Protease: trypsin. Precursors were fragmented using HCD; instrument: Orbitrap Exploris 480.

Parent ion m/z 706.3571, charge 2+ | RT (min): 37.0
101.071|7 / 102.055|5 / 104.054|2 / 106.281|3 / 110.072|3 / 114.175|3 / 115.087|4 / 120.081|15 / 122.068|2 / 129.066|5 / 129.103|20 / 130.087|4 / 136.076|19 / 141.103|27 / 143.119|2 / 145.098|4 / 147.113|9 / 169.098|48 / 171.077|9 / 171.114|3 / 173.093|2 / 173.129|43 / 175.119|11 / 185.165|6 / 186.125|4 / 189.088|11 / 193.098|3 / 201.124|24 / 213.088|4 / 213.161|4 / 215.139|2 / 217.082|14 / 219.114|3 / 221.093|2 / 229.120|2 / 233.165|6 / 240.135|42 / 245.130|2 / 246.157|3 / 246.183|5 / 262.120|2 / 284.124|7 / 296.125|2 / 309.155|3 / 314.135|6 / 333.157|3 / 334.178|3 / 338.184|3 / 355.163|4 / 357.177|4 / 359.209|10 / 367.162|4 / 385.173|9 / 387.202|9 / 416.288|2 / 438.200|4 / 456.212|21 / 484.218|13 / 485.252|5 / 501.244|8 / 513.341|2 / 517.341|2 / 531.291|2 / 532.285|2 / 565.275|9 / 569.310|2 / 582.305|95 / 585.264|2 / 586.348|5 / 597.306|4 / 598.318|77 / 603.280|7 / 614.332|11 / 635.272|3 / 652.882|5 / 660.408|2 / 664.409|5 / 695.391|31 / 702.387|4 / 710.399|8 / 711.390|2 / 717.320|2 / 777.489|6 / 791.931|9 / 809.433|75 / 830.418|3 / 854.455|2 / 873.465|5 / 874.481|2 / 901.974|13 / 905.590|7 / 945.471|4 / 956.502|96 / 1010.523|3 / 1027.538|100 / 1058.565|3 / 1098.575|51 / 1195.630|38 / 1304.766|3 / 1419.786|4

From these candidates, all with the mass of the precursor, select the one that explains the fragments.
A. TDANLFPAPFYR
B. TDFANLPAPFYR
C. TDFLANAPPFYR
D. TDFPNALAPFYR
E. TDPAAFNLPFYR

E, i.e. TDPAAFNLPFYR.

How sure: confident, 99%
Ions assigned:
y1: 175.119
y2: 338.184
y3: 485.252
y4: 582.305
y5: 695.391
y6: 809.433
y7: 956.502
y8: 1027.538
y9: 1098.575
y10: 1195.630
y10²⁺: 598.318
b2: 217.082
b3: 314.135
b4: 385.173
b5: 456.212
b6: 603.280
b7: 717.320
y4-NH3: 565.275
b3-H2O: 296.125
b4-H2O: 367.162
b5-H2O: 438.200
b6-H2O: 585.264
a2: 189.088
a4: 357.177
int. PA-CO: 141.103
int. PA: 169.098
int. DP: 213.088
int. AF: 219.114
int. PAA: 240.135
int. PF: 245.130
int. FN: 262.120
int. DPA: 284.124
int. AFN: 333.157
int. DPAA: 355.163
int. PAAF: 387.202
int. PAAFN: 501.244
int. PAAFNL: 614.332
imm. F: 120.081
imm. Y: 136.076